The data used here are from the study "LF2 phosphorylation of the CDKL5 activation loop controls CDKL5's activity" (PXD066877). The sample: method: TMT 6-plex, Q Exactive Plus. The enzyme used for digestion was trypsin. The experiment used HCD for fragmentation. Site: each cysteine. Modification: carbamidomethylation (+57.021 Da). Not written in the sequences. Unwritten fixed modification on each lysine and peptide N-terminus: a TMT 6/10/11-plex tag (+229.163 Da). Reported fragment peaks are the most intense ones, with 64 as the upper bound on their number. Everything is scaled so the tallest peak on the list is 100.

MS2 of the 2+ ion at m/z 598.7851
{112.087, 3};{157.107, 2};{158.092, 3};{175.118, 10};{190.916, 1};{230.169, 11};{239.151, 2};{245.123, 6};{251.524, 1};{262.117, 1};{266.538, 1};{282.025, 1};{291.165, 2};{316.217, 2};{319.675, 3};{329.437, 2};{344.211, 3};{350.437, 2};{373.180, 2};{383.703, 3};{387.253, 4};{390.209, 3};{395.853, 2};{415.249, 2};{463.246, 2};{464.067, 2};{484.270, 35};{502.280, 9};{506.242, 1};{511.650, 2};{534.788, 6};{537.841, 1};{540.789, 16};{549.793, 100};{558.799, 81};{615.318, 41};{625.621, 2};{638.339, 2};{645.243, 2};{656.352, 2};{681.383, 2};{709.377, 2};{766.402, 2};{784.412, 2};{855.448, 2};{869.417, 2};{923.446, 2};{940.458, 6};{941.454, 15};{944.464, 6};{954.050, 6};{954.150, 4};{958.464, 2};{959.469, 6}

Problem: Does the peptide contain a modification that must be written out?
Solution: Yes, specifically phosphorylation on S4.

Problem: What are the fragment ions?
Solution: 175.118 is y1; 390.209 is y4; 615.318 is y7; 344.211 is b2; 415.249 is b3; 157.107 is y1-H2O; 158.092 is y1-NH3; 245.123 is y2-NH3; 373.180 is y4-NH3; 484.270 is b4-H3PO4; 638.339 is b6-H3PO4; 709.377 is b7-H3PO4; 766.402 is b8-H3PO4; 316.217 is a2; 387.253 is a3; 549.793 is parent-H3PO4++; 112.087 is imm R-NH3; 230.169 is intact tag

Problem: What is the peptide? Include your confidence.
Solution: {"GGAS[Phospho]PGAGASR": 0.99}